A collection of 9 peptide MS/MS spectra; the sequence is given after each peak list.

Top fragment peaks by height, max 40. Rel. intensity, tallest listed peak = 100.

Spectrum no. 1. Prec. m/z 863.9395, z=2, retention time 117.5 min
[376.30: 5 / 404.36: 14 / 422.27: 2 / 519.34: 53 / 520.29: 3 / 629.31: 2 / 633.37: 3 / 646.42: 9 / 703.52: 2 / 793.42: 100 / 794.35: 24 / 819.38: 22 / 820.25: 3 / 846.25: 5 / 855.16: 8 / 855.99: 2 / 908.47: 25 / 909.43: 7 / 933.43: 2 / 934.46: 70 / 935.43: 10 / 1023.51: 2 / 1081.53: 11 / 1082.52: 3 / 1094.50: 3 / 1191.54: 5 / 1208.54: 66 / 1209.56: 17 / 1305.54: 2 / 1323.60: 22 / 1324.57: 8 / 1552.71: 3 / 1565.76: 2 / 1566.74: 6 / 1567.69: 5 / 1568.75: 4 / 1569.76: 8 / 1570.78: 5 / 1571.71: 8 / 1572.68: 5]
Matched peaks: 646.42 y(5); 793.42 y(6) +F; 908.47 y(7) +D; 1023.51 y(8) +D; 1094.50 y(9) +A; 1208.54 y(10) +N; 1323.60 y(11) +N(deam); 404.36 b(1) +(tmtpro)-V; 519.34 b(2) +N(deam); 633.37 b(3) +N; 819.38 b(5) +AD; 934.46 b(6) +D; 1081.53 b(7) +F; 1552.71 b(11); 629.31 y(5)-NH3; 1191.54 y(10)-NH3; 1305.54 y(11)-H2O; 376.30 a(1); 855.16 p-H2O++; 520.29 b(2) isotope; 794.35 y(6) isotope; 820.25 b(5) isotope; 909.43 y(7) isotope; 935.43 b(6) isotope; 1082.52 b(7) isotope; 1209.56 y(10) isotope; 1324.57 y(11) isotope
Top hit: (tmtpro)-VN(deam)NADDFPNLFR 98%
Precursor error: -0.1 ppm | Cleavages seen: 8 of 11 | Protein match: Acetyl-CoA carboxylase 1 (ACACA, Q13085)

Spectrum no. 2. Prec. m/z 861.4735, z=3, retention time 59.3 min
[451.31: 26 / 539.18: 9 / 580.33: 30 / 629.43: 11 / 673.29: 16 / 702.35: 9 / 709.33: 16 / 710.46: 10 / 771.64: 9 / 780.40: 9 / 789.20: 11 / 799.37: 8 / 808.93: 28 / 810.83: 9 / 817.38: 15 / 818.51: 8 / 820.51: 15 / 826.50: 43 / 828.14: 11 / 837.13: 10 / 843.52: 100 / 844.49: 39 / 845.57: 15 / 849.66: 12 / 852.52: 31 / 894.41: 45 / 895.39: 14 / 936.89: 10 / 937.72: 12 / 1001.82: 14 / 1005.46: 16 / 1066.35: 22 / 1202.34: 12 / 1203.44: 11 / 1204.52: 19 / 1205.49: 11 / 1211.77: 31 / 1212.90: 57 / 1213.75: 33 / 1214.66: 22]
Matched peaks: 451.31 y(1) +K(tmtpro); 580.33 y(2) +E; 709.33 y(3) +E; 894.41 y(5) +GQ; 629.43 b(6)++; 673.29 b(7)++ +S; 780.40 b(9)++ +SQ; 936.89 b(12)++ +QGQ; 1001.82 b(13)++ +E; 1066.35 b(14)++ +E; 1005.46 y(6)-NH3; 895.39 y(5) isotope
Top hit: (tmtpro)-K(tmtpro)QFSSASSQQGQEEK(tmtpro) as its M+1 isotope 99%
Cleavages seen: 7 of 14 | Protein match: Translation initiation factor eIF2B subunit gamma (EIF2B3, Q9NR50)

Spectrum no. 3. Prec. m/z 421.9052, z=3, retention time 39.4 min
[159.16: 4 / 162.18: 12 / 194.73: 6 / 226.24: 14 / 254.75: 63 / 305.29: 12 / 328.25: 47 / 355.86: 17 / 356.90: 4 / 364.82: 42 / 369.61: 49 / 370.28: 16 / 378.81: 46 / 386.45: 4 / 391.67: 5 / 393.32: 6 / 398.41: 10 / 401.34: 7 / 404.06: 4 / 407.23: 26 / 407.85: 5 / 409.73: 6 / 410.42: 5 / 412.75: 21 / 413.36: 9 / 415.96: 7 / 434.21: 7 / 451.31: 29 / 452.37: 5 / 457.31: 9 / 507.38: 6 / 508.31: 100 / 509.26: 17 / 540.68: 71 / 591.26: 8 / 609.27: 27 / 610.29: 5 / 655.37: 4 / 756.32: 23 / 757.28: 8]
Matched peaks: 451.31 y(1) +K(tmtpro); 226.24 y(1)++; 508.31 y(2) +G; 655.37 y(3) +F; 328.25 y(3)++; 507.38 y(6)++ +QET; 254.75 b(4)++; 609.27 b(5) +T; 305.29 b(5)++; 756.32 b(6) +F; 407.23 b(7)++ +G; 591.26 b(5)-H2O; 398.41 b(7)-H2O++; 369.61 b(6)-H2O++ or y(4)-H2O++; 378.81 y(4)++ or b(6)++; 452.37 y(1) isotope; 509.26 y(2) isotope; 610.29 b(5) isotope; 757.28 b(6) isotope
Top hit: IHQETFGK(tmtpro) 99%
Precursor error: -0.5 ppm | Cleavages seen: 5 of 7 | Protein match: Splicing factor 3B subunit 3 (SF3B3, Q15393)

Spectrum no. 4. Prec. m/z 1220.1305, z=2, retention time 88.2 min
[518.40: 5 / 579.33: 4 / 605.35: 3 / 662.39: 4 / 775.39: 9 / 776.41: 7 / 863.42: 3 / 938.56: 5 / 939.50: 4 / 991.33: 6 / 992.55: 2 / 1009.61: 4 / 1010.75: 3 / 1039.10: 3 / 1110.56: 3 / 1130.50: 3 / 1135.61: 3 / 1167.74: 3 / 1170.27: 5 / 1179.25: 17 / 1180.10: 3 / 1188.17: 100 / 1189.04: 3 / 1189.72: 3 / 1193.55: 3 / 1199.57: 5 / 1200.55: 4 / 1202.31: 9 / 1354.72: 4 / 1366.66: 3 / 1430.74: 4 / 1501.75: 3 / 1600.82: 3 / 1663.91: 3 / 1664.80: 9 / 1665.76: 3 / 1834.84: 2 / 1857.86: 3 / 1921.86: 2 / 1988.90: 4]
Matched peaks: 579.33 y(2) +QK(tmtpro); 938.56 y(6); 1430.74 y(10); 1664.80 y(12) +SF; 1834.84 y(14) +GI; 1921.86 y(15) +S; 518.40 b(2) +(tmtpro)-NV; 605.35 b(3) +S; 662.39 b(4) +G; 775.39 b(5) +I; 1009.61 b(7) +SF; 1110.56 b(8) +T; 1354.72 b(10) +EN(deam); 1501.75 b(11) +M(ox); 1988.90 b(16); 863.42 y(5)-H2O; 1010.75 b(7) isotope; 1665.76 y(12) isotope
Top hit: (tmtpro)-NVSGISFTEN(deam)M(ox)GSSQQK(tmtpro) 90%
Precursor error: +9.0 ppm | Cleavages seen: 10 of 16 | Protein match: E3 SUMO-protein ligase RanBP2 (RANBP2, P49792)

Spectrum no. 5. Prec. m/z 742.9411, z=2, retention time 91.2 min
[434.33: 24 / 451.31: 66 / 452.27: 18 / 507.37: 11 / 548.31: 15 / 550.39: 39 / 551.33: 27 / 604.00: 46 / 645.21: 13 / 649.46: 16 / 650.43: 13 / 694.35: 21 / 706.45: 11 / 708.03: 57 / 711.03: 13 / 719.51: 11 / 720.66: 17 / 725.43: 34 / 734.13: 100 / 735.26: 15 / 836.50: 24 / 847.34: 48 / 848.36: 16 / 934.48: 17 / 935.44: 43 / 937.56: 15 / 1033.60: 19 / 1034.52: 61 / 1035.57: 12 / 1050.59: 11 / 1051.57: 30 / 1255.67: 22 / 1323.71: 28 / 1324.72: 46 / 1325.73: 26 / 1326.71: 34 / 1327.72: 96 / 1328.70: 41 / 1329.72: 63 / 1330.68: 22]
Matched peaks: 451.31 y(1) +K(tmtpro); 550.39 y(2) +V; 649.46 y(3) +V; 1050.59 y(6) +NWT; 548.31 b(2) +(tmtpro)-EN; 934.48 b(5) +WTV; 1033.60 b(6) +V; 706.45 a(3); 434.33 b(1) or y(1)-NH3; 452.27 y(1) isotope
Top hit: (tmtpro)-ENWTVVK(tmtpro) as its M+1 isotope 98%
Cleavages seen: 5 of 6 | Protein match: Chromatin assembly factor 1 subunit B (CHAF1B, Q13112)

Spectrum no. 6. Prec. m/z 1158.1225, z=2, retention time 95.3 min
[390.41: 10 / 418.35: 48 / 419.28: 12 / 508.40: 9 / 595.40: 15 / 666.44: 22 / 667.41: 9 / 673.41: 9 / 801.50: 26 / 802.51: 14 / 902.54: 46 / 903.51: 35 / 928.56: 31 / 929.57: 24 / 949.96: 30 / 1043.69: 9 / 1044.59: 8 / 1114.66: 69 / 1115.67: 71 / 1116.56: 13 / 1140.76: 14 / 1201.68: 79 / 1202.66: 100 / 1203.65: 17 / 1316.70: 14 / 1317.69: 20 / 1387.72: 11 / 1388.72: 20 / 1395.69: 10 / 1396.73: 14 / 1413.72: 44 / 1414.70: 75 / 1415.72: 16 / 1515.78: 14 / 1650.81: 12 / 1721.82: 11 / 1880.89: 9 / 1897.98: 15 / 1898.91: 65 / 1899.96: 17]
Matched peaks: 508.40 y(2) +GK(tmtpro); 595.40 y(3) +S; 666.44 y(4) +A; 928.56 y(6) +YV; 1043.69 y(7) +D; 1201.68 y(9) +GT; 1316.70 y(10) +N(deam); 1413.72 y(11) +P; 1897.98 y(16); 949.96 y(16)++; 418.35 b(1) +(tmtpro)-L; 673.41 b(4) +PSA; 801.50 b(5) +Q; 902.54 b(6) +T; 1114.66 b(8) +PN(deam); 1387.72 b(11) +GTD; 1395.69 y(11)-H2O; 1396.73 y(11)-NH3; 1880.89 y(16)-NH3; 390.41 a(1); 419.28 b(1) isotope; 667.41 y(4) isotope; 802.51 b(5) isotope
Top hit: (tmtpro)-LPSAQTPN(deam)GTDYVASGK(tmtpro) 98%
Precursor error: +0.1 ppm | Cleavages seen: 11 of 16 | Protein match: Protein PRRC2C (PRRC2C, Q9Y520)

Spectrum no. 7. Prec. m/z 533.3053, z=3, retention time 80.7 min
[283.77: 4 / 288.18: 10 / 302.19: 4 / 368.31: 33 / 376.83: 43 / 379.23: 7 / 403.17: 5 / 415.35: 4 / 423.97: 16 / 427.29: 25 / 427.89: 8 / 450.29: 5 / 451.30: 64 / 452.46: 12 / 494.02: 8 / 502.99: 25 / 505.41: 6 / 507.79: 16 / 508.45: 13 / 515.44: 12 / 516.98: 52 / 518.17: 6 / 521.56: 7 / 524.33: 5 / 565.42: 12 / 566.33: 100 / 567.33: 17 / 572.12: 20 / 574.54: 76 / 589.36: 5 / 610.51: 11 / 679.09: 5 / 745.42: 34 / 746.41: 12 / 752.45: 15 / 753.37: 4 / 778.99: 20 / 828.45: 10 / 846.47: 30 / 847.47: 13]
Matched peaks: 451.30 y(1) +K(tmtpro); 566.33 y(2) +D; 283.77 y(2)++; 752.45 y(3) +W; 376.83 y(3)++; 427.29 y(4)++ +T; 505.41 y(6)++ +GV; 610.51 y(8)++ +PL; 679.09 y(9)++ +H; 379.23 b(3) +LQH; 589.36 b(5) +PL; 745.42 b(7) +GV; 846.47 b(8) +T; 423.97 b(8)++; 516.98 b(9)++ +W; 574.54 b(10)++ +D; 828.45 b(8)-H2O; 507.79 b(9)-H2O++; 565.42 b(10)-H2O++; 452.46 y(1) isotope; 567.33 y(2) isotope; 746.41 b(7) isotope; 753.37 y(3) isotope; 847.47 b(8) isotope
Top hit: LQHPLGVTWDK(tmtpro) 99%
Precursor error: -0.5 ppm | Cleavages seen: 7 of 10 | Protein match: NHL repeat-containing protein 2 (NHLRC2, Q8NBF2)

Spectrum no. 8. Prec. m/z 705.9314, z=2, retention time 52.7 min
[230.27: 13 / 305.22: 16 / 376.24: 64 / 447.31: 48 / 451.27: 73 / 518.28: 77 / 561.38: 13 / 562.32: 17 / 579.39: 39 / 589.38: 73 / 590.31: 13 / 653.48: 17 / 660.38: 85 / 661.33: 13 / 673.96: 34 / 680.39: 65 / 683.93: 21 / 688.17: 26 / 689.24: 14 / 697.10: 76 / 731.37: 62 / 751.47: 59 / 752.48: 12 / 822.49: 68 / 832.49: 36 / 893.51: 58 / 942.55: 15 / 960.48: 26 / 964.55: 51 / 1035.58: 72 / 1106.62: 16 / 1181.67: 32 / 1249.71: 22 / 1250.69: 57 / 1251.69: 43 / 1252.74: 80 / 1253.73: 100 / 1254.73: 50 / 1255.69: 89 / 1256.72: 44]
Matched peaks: 451.27 y(1) +K(tmtpro); 579.39 y(2) +Q; 680.39 y(3) +T; 751.47 y(4) +A; 822.49 y(5) +A; 893.51 y(6) +A; 964.55 y(7) +A; 1035.58 y(8) +A; 376.24 b(1) +(tmtpro)-A; 447.31 b(2) +A; 518.28 b(3) +A; 589.38 b(4) +A; 660.38 b(5) +A; 731.37 b(6) +A; 832.49 b(7) +T; 960.48 b(8) +Q; 562.32 y(2)-NH3; 942.55 b(8)-H2O; 561.38 y(2)-H2O or a(4); 697.10 p-H2O++; 590.31 b(4) isotope; 661.33 b(5) isotope; 752.48 y(4) isotope
Top hit: (tmtpro)-AAAAAATQK(tmtpro) 99%
Precursor error: -0.4 ppm | Cleavages seen: 8 of 8 | Protein match: Host cell factor 1 (HCFC1, P51610)

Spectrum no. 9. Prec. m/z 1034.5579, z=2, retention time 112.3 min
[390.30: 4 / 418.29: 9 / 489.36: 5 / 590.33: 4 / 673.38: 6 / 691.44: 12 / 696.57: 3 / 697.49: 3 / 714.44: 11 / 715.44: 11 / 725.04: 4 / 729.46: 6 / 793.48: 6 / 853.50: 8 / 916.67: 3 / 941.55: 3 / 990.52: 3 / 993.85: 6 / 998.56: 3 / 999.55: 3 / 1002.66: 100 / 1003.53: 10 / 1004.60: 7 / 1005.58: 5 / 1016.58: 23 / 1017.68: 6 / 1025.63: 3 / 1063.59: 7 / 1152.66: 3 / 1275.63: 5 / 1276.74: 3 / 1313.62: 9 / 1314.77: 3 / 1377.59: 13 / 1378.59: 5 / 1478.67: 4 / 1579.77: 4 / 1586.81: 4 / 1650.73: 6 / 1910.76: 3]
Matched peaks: 793.48 y(7); 1152.66 y(10) +FPD; 1377.59 y(12) +PQ; 1478.67 y(13) +T; 1579.77 y(14) +T; 1650.73 y(15) +A; 418.29 b(1) +(tmtpro)-I; 489.36 b(2) +A; 590.33 b(3) +T; 691.44 b(4) +T; 916.67 b(6) +PQ; 1063.59 b(7) +F; 1275.63 b(9) +PD; 673.38 b(4)-H2O; 390.30 a(1); 1025.63 p-H2O++; 1276.74 b(9) isotope; 1378.59 y(12) isotope
Top hit: (tmtpro)-IATTPQFPDM(ox)ILSASR 90%
Precursor error: +0.8 ppm | Cleavages seen: 7 of 15 | Protein match: Small ribosomal subunit protein RACK1 (RACK1, P63244)

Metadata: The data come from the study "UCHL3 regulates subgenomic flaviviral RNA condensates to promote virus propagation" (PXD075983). The sample derives from Homo sapiens. The study asks which host proteins associate with Zika virus subgenomic flaviviral RNA (sfRNA) during infection. HEK293 cells expressing a BoxB-tagged sfRNA or a control RNA motif together with the BASU biotin ligase were infected with Zika virus or mock-infected, and biotinylated proteins were captured on streptavidin and quantified by isobaric-labelled LC-MS/MS. The sample: strain: HEK293; material: streptavidin pulldown of cell lysate; extract: biotinylated proteins (BASU proximity labelling, streptavidin enrichment); mixed conditions: ZIKV sfRNA-BoxB or control RNA motif, Zika virus or mock infection. The protease here was trypsin. Instrument: Q Exactive HF (fragmentation by CID). Low-resolution MS/MS; allow 0.5 m/z on fragment masses.